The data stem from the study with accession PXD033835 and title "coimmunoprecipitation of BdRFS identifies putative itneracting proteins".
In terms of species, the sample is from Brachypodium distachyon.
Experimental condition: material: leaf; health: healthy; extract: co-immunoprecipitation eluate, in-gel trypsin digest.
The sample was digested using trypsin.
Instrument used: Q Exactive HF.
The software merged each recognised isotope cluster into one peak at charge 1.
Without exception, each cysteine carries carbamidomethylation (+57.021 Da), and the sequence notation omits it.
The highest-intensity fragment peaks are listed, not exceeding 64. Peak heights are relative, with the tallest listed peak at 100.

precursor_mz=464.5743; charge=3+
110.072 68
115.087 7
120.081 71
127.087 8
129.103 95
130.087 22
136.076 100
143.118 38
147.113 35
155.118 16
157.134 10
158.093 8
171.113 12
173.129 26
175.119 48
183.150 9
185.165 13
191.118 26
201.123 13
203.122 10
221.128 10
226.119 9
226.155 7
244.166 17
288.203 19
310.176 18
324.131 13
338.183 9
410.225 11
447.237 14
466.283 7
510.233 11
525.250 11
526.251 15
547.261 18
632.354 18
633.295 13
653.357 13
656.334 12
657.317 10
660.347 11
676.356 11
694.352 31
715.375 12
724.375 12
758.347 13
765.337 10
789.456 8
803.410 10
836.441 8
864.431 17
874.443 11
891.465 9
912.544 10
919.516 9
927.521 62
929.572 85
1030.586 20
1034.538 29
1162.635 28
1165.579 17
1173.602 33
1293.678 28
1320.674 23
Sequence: AFGRDIVDAHYK (99%)
Modifications: none
Intensity explained: 42%
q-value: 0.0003
From protein: Glutamine synthetase (LOC100824429, I1H7X9)
Protein positions: 166-177
Observed mass: 1390.701 Da
Order not shown by the fragments: G3-D5
Peak labels:
y1: 147.113
y2: 310.176
y3: 447.237
y5: 633.295
y10: 1173.602
y11: 1320.674
b5: 547.261
b6: 660.347
b8: 874.443
y1-H2O: 129.103
y1-NH3: 130.087
a2: 191.118
a6: 632.354
DAH internal: 324.131
Imm-H: 110.072
Imm-F: 120.081
Imm-Y: 136.076